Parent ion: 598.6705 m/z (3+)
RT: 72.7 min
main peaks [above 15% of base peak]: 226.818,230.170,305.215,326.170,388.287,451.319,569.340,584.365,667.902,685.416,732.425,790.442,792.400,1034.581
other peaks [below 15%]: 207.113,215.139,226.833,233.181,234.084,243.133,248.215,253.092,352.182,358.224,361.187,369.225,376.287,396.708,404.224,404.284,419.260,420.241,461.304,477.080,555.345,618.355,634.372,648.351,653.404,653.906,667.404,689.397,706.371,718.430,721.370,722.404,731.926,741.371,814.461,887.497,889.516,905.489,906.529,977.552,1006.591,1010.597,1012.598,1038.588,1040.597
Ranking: {"(tmtpro)-GETQ(deam)ALVTATLGTAR": "85%", "anything else": "15%"}
PTMs: a TMTpro tag on the N-terminus and deamidation on Q4
Explained intensity: 14%
Backbone bonds with an ion: 7 of 14
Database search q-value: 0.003
Stretches of unproven order: G1-Q4, T10-L11, G12-R15
Annotation:
whole tag	305.215
y4	404.224
y6	618.355
y7	689.397
b4	721.370
y8	790.442
b5	792.400
y9	889.516
b6	905.489

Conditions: Proteolysis: trypsin. Data were collected on Orbitrap Fusion Lumos.